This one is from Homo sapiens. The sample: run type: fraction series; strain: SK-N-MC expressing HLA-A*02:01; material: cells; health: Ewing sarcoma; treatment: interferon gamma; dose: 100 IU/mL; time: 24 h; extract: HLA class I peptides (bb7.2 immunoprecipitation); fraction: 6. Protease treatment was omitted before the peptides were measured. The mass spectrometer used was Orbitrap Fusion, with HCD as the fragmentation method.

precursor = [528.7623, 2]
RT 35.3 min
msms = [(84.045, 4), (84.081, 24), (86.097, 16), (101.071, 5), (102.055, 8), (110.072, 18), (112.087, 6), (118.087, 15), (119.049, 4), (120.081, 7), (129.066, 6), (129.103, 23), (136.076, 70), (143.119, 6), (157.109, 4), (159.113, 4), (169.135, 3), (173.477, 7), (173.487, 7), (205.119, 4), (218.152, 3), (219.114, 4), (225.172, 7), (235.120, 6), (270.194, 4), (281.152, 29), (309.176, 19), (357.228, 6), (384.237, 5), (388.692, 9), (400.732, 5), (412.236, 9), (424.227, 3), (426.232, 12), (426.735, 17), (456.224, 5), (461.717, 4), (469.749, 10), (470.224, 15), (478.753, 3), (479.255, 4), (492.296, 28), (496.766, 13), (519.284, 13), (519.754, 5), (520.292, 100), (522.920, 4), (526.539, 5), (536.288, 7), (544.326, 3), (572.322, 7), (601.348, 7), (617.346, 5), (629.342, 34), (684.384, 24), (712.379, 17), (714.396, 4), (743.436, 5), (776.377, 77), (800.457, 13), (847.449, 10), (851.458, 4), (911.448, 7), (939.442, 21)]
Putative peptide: RLNSTGM[+15.9949]YV (firm)
Monoisotopic mass: 1055.5070 Da
Intensity explained: 43%
Backbone bonds with an ion: 6 of 8
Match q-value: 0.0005
Measured neutral mass: 1055.510 Da
Residues whose order the peaks leave open: R1-L2, S4-T5
Peak identities:
- 118.087: y1
- 281.152: y2
- 270.194: b2
- 384.237: b3
- 572.322: b5
- 629.342: b6
- 776.377: b7
- 388.692: b7(2+)
- 939.442: b8
- 470.224: b8(2+)
- 712.379: b7-CH4SO
- 544.326: a5
- 601.348: a6
- 911.448: a8
- 496.766: p-CH4SO(2+)
- 519.754: p-H2O(2+)
- 86.097: imm. L/I
- 112.087: imm. R-NH3
- 136.076: imm. Y
Probably co-isolated: RLSYPPHSV, charge 2, m/z 528.29; its peaks: y2 205.119, b3 357.228, b4 520.292, y5 536.288, b5 617.346, b6 714.396, b7 851.458